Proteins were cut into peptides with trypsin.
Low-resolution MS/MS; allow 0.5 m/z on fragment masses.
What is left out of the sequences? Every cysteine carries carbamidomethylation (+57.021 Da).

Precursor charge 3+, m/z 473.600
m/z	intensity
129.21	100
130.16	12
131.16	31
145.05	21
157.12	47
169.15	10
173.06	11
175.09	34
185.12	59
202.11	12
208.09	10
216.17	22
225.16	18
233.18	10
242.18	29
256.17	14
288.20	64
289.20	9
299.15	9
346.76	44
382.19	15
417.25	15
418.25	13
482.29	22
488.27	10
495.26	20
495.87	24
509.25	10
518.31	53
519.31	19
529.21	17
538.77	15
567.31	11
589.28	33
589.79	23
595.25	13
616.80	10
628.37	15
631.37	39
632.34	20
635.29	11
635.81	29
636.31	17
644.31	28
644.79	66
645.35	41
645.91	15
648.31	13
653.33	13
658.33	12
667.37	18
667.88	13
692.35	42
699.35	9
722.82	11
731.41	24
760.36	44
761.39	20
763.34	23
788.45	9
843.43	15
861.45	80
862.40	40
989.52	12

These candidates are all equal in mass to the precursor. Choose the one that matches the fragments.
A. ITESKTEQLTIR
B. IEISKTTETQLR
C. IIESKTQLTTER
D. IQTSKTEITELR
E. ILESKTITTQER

D

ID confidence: 99%
Explained peaks: 175.09 (y1) | 288.20 (y2) | 417.25 (y3) | 518.31 (y4) | 631.37 (y5) | 760.36 (y6) | 861.45 (y7) | 989.52 (y8) | 495.26 (y8²⁺) | 538.77 (y9²⁺) | 589.28 (y10²⁺) | 653.33 (y11²⁺) | 242.18 (b2) | 788.45 (b7) | 157.12 (y1-H2O) | 225.16 (b2-NH3) | 519.31 (y4 isotope) | 632.34 (y5 isotope) | 761.39 (y6 isotope) | 862.40 (y7 isotope)